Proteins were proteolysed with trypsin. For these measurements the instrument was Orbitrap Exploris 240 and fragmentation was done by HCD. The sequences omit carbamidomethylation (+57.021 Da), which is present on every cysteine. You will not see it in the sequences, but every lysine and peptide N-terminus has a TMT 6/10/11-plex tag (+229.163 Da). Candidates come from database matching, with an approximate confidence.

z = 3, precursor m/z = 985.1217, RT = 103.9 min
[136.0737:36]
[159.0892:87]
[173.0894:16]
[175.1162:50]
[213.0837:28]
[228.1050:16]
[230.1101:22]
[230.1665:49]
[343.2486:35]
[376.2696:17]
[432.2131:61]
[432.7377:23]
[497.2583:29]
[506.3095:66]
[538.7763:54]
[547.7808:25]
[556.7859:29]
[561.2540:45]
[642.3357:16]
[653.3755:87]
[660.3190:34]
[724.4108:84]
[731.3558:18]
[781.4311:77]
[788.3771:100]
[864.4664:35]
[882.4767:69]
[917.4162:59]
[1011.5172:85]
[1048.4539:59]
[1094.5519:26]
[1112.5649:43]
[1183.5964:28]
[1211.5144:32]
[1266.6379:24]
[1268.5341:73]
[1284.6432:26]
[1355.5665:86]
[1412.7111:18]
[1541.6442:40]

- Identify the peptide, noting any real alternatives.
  {"IYFAGTETATQWSGYMEGAVEAGER": "99%"}

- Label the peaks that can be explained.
  y1	175.1162
y4	432.2131
y5	561.2540
y6	660.3190
y7	731.3558
y8	788.3771
y9	917.4162
y10	1048.4539
y11	1211.5144
y12	1268.5341
y13	1355.5665
y14	1541.6442
b1	343.2486
b2	506.3095
b3	653.3755
b4	724.4108
b5	781.4311
b6	882.4767
b7	1011.5172
b8	1112.5649
b9	1183.5964
b10	1284.6432
b11	1412.7111
b6-H2O	864.4664
b8-H2O	1094.5519
b10-H2O	1266.6379
internal TA	173.0894
internal TQ	230.1101
imm(Y)	136.0737
imm(W)	159.0892
cleaved tag	230.1665

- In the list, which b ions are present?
  b1, b2, b3, b4, b5, b6, b7, b8, b9, b10 and b11.